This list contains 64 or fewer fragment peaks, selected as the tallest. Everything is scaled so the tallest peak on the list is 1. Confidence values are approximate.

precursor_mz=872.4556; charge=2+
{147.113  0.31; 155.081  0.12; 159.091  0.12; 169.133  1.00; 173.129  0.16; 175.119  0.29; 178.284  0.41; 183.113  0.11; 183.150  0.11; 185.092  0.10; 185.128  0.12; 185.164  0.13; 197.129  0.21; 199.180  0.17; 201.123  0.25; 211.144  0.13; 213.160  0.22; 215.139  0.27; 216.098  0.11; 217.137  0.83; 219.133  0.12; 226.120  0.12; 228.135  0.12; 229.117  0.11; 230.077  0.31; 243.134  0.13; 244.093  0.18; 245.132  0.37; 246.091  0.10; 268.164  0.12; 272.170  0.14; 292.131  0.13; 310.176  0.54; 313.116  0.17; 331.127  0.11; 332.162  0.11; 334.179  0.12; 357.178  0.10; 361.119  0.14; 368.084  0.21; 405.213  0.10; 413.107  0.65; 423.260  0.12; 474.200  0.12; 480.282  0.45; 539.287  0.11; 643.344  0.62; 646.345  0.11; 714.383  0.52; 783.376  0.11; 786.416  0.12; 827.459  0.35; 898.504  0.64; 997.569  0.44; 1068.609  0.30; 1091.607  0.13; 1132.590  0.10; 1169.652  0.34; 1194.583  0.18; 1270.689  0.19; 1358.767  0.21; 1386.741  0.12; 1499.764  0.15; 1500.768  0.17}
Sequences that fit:
1) LMNDTTAVALAYGIYK (0.99)
Modified residues: none
Formula: C79H126N18O24S
Calculated monoisotopic mass: 1742.8913 Da
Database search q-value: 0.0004
Precursor neutral mass: 1742.897 Da
Stretches of unproven order: L1-M2, N3-D4
Explained peaks: 147.113: y1; 185.128: int. AL; 217.137: a2; 230.077: int. ND; 245.132: b2; 246.091: int. MN; 292.131: int. AYG; 310.176: y2; 313.116: int. NDT-H2O; 331.127: int. NDT; 334.179: int. YGI; 361.119: int. MND; 405.213: int. LAYG; 423.260: y3; 474.200: b4; 480.282: y4; 643.344: y5; 714.383: y6; 827.459: y7; 898.504: y8; 997.569: y9; 1068.609: y10; 1169.652: y11; 1499.764: y14; 1500.768: y14 M+1

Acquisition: Protease used: trypsin. Recorded on Orbitrap Fusion Lumos.